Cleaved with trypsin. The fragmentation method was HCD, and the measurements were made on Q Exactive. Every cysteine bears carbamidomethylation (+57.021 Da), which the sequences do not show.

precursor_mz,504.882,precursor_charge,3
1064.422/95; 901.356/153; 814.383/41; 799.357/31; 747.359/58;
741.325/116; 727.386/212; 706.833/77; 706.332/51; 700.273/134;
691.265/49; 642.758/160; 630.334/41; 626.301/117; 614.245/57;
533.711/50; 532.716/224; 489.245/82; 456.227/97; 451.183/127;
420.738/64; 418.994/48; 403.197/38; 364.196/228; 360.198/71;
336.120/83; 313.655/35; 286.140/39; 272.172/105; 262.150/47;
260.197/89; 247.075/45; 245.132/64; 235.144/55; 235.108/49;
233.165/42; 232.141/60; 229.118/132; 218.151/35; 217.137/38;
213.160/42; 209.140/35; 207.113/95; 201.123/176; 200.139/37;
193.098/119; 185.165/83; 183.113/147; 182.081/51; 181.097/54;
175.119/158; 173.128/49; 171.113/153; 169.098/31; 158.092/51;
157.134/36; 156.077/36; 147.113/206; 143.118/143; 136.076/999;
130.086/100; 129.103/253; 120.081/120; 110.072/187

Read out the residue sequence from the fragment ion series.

The 3+ precursor at m/z 504.882 corresponds to a neutral mass of 1511.624 Da.

y series (read from the C-terminus; start 19.018, water plus a proton):
y1 175.119: +156.101 = R
y2 232.141: +57.022 = G
y3 360.198: +128.057 = Q
y4 489.245: +129.047 = E
y5 626.301: +137.056 = H
y6 741.325: +115.024 = D
y7 901.356: +160.031 = C(+57.02)
y8 1064.422: +163.066 = Y
From the last y ion up to MH+: 448.21 = a stretch that the mass alone does not identify

b series from the N-terminal end, starting value H+ (1.007):
b2 229.118: +228.111 = a mass that would fit D + L/I, or E + V, or M + P
b3 286.140: +57.022 = G

Joining the ladders at b 286.140 and y 1064.422: 163.08 = Y

These singly charged ions give only part of the sequence: [228.111]GYYCDHEQGR.

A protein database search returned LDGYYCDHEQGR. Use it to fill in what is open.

The gap of 228.111 is LD, calculated 228.111.
Total: 1511.610 Da calculated, 1511.624 Da from the precursor.

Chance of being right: 0.99
Ions assigned: [(110.072, "H immonium"), (136.076, "Y immonium"), (158.092, "y1-NH3"), (175.119, "y1"), (201.123, "a2"), (229.118, "b2"), (232.141, "y2"), (286.140, "b3"), (313.655, "y5++"), (336.120, "internal-DGY"), (360.198, "y3"), (451.183, "y7++"), (489.245, "y4"), (532.716, "y8++"), (614.245, "y9++"), (626.301, "y5"), (642.758, "y10++"), (691.265, "y11-H2O++"), (700.273, "y11++"), (741.325, "y6"), (901.356, "y7"), (1064.422, "y8")]